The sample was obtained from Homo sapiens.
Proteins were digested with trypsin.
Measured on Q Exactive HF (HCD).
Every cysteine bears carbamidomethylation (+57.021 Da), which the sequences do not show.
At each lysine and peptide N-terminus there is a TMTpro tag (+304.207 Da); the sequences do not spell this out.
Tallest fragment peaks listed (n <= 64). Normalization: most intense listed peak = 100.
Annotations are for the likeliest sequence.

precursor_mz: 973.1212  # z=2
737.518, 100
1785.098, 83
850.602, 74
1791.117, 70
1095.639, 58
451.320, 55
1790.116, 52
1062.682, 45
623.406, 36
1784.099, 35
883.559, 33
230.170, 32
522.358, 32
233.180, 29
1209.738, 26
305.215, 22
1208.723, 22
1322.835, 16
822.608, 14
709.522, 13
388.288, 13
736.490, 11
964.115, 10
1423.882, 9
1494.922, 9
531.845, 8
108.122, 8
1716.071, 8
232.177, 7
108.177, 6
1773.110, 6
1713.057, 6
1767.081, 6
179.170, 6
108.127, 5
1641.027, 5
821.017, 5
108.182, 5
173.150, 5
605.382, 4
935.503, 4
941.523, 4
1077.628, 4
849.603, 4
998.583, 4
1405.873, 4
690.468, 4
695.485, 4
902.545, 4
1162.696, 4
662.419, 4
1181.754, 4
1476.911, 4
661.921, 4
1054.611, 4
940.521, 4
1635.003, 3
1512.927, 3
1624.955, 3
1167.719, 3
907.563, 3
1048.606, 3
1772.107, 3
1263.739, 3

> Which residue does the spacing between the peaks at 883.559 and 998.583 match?
The observed gap, 115.024, agrees with the residue mass of aspartate (D), 115.027.

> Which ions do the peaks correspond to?
451.320 → y1
522.358 → y2
623.406 → y3
736.490 → y4
883.559 → y5
998.583 → y6
1095.639 → y7
1208.723 → y8
737.518 → b1
850.602 → b2
1062.682 → b4
531.845 → b4++
605.382 → b5++
1322.835 → b6
661.921 → b6++
1423.882 → b7
1494.922 → b8
1077.628 → y7-H2O
1405.873 → b7-H2O
1476.911 → b8-H2O
709.522 → a1
822.608 → a2
964.115 → parent-H2O++
305.215 → whole tag
662.419 → b6++ isotope

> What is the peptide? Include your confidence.
KLPDFLTAK 0.99

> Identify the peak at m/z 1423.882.
m/z 1423.882: b7, the first 7 residues (KLPDFLT), charge 1+.

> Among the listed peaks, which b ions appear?
b1, b2, b4, b5, b6, b7 and b8.